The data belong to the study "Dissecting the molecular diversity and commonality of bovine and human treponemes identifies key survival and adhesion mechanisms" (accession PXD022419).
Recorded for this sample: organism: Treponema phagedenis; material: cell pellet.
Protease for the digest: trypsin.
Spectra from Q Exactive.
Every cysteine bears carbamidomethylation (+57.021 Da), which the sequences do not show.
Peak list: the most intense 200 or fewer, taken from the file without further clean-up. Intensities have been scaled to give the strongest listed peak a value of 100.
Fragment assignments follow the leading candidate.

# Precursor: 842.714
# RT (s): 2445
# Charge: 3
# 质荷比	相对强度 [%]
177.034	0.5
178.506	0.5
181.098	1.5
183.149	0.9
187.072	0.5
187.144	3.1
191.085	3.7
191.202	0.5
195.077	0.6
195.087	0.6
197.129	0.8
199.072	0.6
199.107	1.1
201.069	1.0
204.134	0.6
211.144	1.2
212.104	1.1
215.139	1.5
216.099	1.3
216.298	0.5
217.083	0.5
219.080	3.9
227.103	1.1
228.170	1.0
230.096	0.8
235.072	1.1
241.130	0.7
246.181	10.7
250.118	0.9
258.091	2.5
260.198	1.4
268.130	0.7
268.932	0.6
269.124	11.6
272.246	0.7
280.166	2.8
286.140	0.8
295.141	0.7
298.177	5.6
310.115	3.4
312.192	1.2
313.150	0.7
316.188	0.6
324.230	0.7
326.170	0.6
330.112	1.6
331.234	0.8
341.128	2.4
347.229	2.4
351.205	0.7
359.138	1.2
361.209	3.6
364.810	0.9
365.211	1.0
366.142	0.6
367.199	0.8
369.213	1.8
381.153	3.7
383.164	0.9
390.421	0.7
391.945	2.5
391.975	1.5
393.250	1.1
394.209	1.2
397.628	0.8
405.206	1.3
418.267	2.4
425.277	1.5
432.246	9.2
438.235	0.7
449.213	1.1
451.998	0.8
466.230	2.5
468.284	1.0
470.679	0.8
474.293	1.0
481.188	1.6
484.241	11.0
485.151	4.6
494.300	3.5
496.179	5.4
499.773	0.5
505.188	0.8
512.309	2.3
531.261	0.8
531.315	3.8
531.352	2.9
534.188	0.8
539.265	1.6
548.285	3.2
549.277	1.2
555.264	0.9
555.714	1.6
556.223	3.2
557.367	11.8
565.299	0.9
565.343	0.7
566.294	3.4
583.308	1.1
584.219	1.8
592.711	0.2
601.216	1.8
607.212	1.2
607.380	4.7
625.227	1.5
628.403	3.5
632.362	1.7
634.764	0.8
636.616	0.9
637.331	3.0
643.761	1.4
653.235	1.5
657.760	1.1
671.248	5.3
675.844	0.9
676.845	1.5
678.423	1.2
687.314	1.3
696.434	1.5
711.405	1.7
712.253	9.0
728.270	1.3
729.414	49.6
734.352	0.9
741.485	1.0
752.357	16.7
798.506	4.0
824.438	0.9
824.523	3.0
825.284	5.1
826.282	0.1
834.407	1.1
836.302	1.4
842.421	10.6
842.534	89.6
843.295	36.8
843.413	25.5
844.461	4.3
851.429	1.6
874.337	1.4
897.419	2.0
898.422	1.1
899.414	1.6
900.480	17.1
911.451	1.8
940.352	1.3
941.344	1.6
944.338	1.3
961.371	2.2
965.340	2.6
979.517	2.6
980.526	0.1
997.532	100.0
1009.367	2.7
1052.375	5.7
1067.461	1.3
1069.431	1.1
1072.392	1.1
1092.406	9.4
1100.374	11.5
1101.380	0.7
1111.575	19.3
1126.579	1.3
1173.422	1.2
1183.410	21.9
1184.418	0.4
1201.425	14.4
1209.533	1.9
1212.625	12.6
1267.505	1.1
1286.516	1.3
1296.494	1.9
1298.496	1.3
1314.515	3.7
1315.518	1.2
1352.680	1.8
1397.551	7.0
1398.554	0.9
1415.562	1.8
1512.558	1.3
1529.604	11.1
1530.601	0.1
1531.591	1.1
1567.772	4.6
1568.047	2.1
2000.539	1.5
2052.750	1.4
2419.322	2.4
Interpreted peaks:
  181.10 PT-H2O internal
  187.07 N[Deamidated]A internal
  187.14 TL-CO internal
  191.09 a2
  195.09 HG internal
  197.13 TL-H2O internal
  199.07 SE-H2O internal
  199.11 PT internal
  201.07 b2-H2O
  212.10 NP internal
  215.14 TL internal
  216.10 TN internal
  217.08 SE internal
  219.08 b2
  228.17 y2-H2O
  230.10 PC-CO internal
  246.18 y2
  258.09 PC internal
  269.12 NPG internal
  280.17 PTV-H2O internal
  286.14 VAD internal
  295.14 TNP-H2O internal
  298.18 PTV internal
  310.12 HGD internal
  313.15 TNP internal
  316.19 TLT internal
  330.11 b3-H2O
  341.13 PCT-H2O internal
  359.14 PCT internal
  361.21 y3
  365.21 y7(2+)
  369.21 PTVA internal
  381.15 N[Deamidated]AHG internal
  432.25 y4
  470.68 b9(2+)
  484.24 PTVAD internal
  531.32 y5
  534.19 b5
  566.29 PGNPTV internal
  583.31 PTVADV internal
  601.22 b11(2+)
  632.36 y6
  653.24 b6-H2O
  657.76 b12(2+)
  671.25 b6
  687.31 PCTLTN internal
  711.41 y7-H2O
  728.27 b7
  729.41 y7
  825.28 b8-H2O
  826.28 b8-H2O isotope
  900.48 y9
  940.35 b9
  979.52 y10-H2O
  980.53 y10-H2O isotope
  997.53 y10
  1100.37 b10
  1101.38 b10 isotope
  1111.58 y11
  1183.41 b11-H2O
  1184.42 b11-H2O isotope
  1201.43 b11
  1212.63 y12
  1286.52 a12
  1296.49 b12-H2O
  1314.52 b12
  1315.52 b12 isotope
  1397.55 b13-H2O
  1398.55 b13-H2O isotope
  1415.56 b13
  1529.60 b14
  1530.60 b14 isotope
Candidate sequences: {"MSEN[Deamidated]AHGDPCTLTNPGNPTVADVK": "high, 95%"}
Mods: deamidation on N4; Calculated mass: 2525.1163 Da; Matched intensity: 52%; Precursor neutral mass: 2525.120 Da; Residues the ladder does not order: M1-S2, E3-A5, D8-P9, G16-N17, V23-K24